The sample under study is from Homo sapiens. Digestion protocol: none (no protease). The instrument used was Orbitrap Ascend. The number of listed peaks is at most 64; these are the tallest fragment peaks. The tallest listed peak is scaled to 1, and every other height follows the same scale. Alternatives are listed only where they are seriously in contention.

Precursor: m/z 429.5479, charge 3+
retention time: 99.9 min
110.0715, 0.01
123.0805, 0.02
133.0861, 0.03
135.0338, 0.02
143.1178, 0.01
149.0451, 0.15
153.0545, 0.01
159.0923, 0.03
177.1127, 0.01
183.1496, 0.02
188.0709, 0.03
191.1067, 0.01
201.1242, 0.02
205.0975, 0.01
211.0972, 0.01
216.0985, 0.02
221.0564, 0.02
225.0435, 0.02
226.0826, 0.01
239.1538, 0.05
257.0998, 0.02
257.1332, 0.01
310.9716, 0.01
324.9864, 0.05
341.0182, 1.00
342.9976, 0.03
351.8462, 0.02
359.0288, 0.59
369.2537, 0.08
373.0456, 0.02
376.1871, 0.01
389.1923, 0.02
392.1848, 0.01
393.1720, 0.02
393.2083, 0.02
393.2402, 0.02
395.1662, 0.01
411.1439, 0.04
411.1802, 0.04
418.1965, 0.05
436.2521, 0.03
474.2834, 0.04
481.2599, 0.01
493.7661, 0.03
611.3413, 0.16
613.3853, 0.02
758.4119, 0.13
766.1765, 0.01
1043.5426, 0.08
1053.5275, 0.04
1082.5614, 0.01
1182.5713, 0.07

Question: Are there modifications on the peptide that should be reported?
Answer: No modifications to list.

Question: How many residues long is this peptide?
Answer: 10 residues.

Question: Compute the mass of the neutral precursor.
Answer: Using (m/z − 1.00728) × 3, the mass is 1285.622 Da.

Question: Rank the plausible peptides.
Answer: NEGDLFHRLW (99%)

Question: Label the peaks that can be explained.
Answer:
611.3413  y4
758.4119  y5
1043.5426  y8
474.2834  y3
436.2521  y6^2
493.7661  y7^2
159.0923  W immonium
216.0985  a2
110.0715  H immonium
205.0975  y1
226.0826  b2-H2O

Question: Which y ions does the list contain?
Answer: y1, y3, y4, y5, y6, y7 and y8.